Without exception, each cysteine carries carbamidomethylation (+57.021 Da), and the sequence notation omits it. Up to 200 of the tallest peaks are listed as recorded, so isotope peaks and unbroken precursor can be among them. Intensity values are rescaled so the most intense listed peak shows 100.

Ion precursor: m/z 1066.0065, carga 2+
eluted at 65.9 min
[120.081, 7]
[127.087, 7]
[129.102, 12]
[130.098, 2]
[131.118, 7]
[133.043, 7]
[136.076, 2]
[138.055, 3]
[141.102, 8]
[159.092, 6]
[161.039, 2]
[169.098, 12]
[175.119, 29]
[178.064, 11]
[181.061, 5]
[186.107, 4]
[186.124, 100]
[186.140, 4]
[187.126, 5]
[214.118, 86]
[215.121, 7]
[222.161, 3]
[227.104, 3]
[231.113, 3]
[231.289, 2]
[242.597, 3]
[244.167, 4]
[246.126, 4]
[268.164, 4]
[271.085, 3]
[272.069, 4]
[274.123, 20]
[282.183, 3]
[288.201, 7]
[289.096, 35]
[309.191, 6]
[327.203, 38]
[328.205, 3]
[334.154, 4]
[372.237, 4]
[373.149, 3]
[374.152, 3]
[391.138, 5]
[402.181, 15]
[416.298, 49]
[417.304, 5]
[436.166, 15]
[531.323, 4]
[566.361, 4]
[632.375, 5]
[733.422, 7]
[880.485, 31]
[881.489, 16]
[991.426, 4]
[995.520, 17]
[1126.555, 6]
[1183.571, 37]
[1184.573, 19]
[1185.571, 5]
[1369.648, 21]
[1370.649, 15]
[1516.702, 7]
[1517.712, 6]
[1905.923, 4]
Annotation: a2 186.12; b2 214.12; y3 416.30; b3 327.20; y10 1183.57; int(CQ) 289.10; y7 880.49; y1 175.12; y11 1369.65; int(LC) 274.12; y10 iso1 1184.57; y8 995.52; y7 iso1 881.49; int(LCQ) 402.18; y11 iso1 1370.65; int(CQF) 436.17; y2 288.20; y12 1516.70; b2 iso1 215.12; imm. F 120.08; y6 733.42; imm. C(cam) 133.04; b3-H2O 309.19; imm. W 159.09; y12 iso1 1517.71; y9 1126.56; y10 iso2 1185.57; y5 632.38; a2 iso1 187.13; y3 iso1 417.30; int(FW) 334.15; y4 531.32; int(LC-CO) 246.13; b3 iso1 328.21
Shortlist:
1. NVLCQFWGMDFTTDKLR (99%)
Share of listed intensity explained: 82%; Backbone bonds with an ion: 14 of 16; Protein's organism: Arabidopsis thaliana; Residues the ladder does not order: N1-V2, C4-Q5

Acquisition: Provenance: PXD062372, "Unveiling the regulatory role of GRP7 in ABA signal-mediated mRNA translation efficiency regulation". Sample organism: Arabidopsis thaliana. The sample: material: seedlings, 3 days old; strain: Col-0; genotype: pACTIN2::FLAG-eL18y transgenic; extract: anti-FLAG immunoprecipitate; method: in-gel digest, nanoLC-MS/MS Q Exactive. Enzymatic digestion was performed using trypsin. Note that fragmentation was by HCD.